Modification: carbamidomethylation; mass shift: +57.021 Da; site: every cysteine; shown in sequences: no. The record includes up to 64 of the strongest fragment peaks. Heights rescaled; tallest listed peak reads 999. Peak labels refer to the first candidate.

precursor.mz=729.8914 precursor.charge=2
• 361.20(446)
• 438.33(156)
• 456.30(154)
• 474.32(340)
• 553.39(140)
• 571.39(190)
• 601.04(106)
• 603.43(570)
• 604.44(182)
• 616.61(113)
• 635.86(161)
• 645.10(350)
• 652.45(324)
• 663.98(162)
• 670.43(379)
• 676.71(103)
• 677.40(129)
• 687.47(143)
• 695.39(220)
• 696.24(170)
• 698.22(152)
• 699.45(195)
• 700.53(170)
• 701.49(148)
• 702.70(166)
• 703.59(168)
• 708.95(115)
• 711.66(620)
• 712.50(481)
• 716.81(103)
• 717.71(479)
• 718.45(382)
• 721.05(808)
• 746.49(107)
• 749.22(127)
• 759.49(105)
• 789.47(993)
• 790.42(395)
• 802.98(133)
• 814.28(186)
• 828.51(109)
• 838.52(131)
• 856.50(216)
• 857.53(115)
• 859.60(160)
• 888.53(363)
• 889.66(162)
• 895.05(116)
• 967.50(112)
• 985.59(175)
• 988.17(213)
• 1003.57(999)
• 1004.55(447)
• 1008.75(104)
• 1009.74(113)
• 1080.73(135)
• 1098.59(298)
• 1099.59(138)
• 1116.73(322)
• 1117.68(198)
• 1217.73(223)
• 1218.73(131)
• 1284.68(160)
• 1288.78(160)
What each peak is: 361.20 (y2); 438.33 (b5-H2O); 456.30 (b5); 474.32 (y3); 553.39 (b6-H2O); 571.39 (b6); 603.43 (y4); 604.44 (y4 isotope); 645.10 (y10++); 652.45 (b7-H2O); 670.43 (b7); 721.05 (precursor-H2O++); 789.47 (y5); 790.42 (y5 isotope); 828.51 (a8); 838.52 (b8-H2O); 856.50 (b8); 857.53 (b8 isotope); 888.53 (y6); 889.66 (y6 isotope); 967.50 (b9-H2O); 985.59 (b9); 1003.57 (y7); 1004.55 (y7 isotope); 1080.73 (b10-H2O); 1098.59 (b10 or y8-H2O); 1116.73 (y8); 1117.68 (y8 isotope); 1217.73 (y9); 1218.73 (y9 isotope); 1284.68 (b11); 1288.78 (y10)
Sequence: VAATLDVWELWR
Match confidence: very strong, 99%
Next best: n/a
Modifications: none; Monoisotopic mass: 1457.7667 Da; Precursor error: +1.1 ppm; Cleavages seen: 10 of 11; Protein: 3'-5' exonuclease domain-containing protein (CHLRE_02g083900v5, A0A2K3E0R8); Protein positions: 688-699; Order taken from the database: V1-A2

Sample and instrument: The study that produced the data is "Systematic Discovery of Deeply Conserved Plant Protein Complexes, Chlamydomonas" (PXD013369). The material is from Chlamydomonas reinhardtii. Sample details: run type: fraction series; strain: UTEX 2337 (cell wall-less); material: whole cells; extract: nuclear extract (CelLytic PN kit); method: size exclusion fractionation (BioSep-SEC-s4000), Orbitrap Fusion; fraction: 27. Enzymatic digestion was performed using trypsin. The fragment scans are low resolution (about ±0.5 m/z).